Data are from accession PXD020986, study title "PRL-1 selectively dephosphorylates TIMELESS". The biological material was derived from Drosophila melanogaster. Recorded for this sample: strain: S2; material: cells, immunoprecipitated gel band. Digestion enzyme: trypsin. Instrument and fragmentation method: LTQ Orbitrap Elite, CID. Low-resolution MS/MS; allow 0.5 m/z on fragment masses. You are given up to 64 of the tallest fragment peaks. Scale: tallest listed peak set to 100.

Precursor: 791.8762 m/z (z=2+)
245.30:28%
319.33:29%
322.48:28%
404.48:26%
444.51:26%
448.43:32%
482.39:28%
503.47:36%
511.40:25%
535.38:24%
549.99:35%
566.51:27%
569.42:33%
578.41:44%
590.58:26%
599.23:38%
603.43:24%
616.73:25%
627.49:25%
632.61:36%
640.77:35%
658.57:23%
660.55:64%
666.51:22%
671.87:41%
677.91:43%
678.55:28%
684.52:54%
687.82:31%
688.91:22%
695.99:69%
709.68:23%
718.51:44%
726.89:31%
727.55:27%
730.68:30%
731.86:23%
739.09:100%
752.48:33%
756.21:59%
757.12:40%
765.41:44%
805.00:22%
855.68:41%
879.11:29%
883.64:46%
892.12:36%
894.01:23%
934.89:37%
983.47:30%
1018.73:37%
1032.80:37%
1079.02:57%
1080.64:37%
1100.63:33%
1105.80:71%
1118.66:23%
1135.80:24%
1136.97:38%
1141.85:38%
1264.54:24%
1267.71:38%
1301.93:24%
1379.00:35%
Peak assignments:
m/z 404.48: y4
m/z 503.47: y5 +V
m/z 727.55: y7 +SH
m/z 1135.80: y11
m/z 1264.54: y12 +E
m/z 319.33: b2 +[Carbamidomethyl]-FN
m/z 535.38: b4 +ES
m/z 1118.66: y11-17
First choice: [Carbamidomethyl]-FNESSYASHVSAVK
Match confidence: 85%
Modifications: carbamidomethylation on the N-terminus | Molecular formula: C69H103N19O24 | Calculated mass: 1581.7423 Da | Protein match: Protein timeless (tim, P49021) | Protein positions: 451-464 | Measured neutral mass: 1581.738 Da